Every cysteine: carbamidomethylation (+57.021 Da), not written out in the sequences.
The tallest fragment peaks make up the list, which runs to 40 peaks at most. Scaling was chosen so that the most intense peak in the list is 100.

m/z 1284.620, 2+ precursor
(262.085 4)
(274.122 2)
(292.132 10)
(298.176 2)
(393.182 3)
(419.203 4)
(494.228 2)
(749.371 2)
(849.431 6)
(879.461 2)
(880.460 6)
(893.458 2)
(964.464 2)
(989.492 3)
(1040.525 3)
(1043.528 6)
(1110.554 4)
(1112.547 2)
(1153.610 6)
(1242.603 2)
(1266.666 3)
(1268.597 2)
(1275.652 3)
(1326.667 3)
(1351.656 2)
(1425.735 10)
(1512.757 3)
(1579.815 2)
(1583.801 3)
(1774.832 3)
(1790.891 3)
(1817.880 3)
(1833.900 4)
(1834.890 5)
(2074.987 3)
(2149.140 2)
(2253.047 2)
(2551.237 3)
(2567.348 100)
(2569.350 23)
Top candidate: LTTPTYGDLNHLVSATM[+15.9949]SGVTTCL
How sure: 0.90
PTMs: oxidation on M17 | Formula: C109H178N28O39S2 | Theoretical neutral mass: 2567.2247 Da | Matched intensity: 18% | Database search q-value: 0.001 | Peptide ends: one end was not made by the enzyme | Stretches of unproven order: L1-T3, P4-G7, D8-L12, T16-V20, C23-L24
Peak identities: 274.122 [y2-H2O]; 292.132 [y2]; 298.176 [b3-H2O]; 393.182 [y3]; 494.228 [y4]; 1326.667 [b12]; 1425.735 [b13]; 1512.757 [b14]; 1583.801 [b15]; 1834.890 [y17]; 2074.987 [b20]; 2253.047 [y21]

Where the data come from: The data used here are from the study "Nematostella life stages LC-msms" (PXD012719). Sample organism: Nematostella vectensis. Digestion was done with trypsin. Instrument | Q Exactive. Multiply charged fragments may be listed at their singly charged m/z, since the data were charge-deconvoluted.